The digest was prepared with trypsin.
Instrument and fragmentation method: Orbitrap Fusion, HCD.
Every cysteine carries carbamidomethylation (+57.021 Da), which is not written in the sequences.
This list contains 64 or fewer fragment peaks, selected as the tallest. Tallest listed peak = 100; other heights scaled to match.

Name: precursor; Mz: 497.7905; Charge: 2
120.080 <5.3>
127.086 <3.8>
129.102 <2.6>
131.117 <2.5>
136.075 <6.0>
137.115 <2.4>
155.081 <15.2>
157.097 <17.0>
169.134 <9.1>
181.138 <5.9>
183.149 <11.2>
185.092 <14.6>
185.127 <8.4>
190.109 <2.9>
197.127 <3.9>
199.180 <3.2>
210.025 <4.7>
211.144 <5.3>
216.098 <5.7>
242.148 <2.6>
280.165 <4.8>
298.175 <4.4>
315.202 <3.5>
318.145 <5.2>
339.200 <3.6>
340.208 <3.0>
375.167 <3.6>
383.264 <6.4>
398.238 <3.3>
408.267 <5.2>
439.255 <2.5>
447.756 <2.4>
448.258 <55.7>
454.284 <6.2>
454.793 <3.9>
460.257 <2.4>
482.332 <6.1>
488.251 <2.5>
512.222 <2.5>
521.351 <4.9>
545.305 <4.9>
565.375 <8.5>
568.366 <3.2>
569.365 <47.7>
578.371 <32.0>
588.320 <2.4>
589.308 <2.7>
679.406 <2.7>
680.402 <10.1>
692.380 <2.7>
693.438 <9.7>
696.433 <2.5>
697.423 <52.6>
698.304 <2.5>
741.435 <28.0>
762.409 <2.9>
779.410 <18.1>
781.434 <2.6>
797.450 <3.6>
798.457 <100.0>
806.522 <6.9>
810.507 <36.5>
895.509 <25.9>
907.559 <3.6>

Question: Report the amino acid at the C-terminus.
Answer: Arginine, written R.

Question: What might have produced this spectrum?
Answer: VPGYGLQVR[+6.0201] - 99%

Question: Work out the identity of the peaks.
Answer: 181.138: y1, 408.267: y3, 521.351: y4, 578.371: y5, 741.435: y6, 798.457: y7, 895.509: y8, 448.258: y8(2+), 197.127: b2, 781.434: y7-17, 169.134: a2, 127.086: int PG-28, 155.081: int PG, 242.148: int LQ, 318.145: int PGY, 375.167: int PGYG, 398.238: int GLQV, 488.251: int PGYGL, 136.075: immonium Y

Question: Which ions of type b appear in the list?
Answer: b2.